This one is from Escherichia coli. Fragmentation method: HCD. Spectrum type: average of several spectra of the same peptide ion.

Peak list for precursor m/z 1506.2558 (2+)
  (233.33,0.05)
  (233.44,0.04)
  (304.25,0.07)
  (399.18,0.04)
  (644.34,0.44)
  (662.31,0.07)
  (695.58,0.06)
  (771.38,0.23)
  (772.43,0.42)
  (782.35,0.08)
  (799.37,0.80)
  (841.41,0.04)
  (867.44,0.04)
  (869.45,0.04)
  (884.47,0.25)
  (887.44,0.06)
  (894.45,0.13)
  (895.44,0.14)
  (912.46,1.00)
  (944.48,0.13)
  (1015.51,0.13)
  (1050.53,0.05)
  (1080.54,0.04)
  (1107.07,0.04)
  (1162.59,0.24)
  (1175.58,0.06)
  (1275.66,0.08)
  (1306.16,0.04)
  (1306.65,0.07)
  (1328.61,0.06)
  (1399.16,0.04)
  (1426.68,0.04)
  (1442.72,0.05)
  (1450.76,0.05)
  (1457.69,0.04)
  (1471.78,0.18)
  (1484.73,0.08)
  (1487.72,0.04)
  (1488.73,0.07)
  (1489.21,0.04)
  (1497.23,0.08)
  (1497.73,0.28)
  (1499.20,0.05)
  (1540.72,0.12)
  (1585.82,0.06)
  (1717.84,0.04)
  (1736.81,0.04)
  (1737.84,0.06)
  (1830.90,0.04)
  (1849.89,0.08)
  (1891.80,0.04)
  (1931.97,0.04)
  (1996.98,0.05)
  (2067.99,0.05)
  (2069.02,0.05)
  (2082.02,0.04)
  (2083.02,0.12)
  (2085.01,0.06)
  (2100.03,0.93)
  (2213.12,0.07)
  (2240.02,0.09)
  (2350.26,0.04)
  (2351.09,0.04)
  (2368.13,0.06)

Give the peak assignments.
y6 644.34
y7 772.43
y8 887.44
y9 944.48
y10 1015.51
y11 1162.59
y12 1275.66
y14 1471.78
y15 1585.82
y17 1830.90
y18 1931.97
y20 2100.03
y20++ 1050.53
y21 2213.12
y21++ 1107.07
y22 2350.26
y22++ 1175.58
y24++ 1306.16
y26++ 1399.16
b6 662.31
b7 799.37
b8 912.46
b10 1080.54
b13 1426.68
b14 1540.72
b16 1736.81
b17 1849.89
b18 1996.98
b19 2067.99
b21 2240.02
b22 2368.13
y8-H2O 869.45
y20-H2O 2082.02
y20-NH3 2083.02
b7-NH3 782.35
b8-H2O 894.45
b8-NH3 895.44
b22-NH3 2351.09
a7 771.38
a8 884.47
prec-H2O++ 1497.23
prec-NH3++ 1497.73
internal NFH 399.18
y24++ M+1 1306.65
b16 M+1 1737.84
b19 M+1 2069.02

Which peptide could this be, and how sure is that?
TLADNFHIPATNMNPVIFAGDKPGQNTK
Est. probability: 99%
Alternatives: none found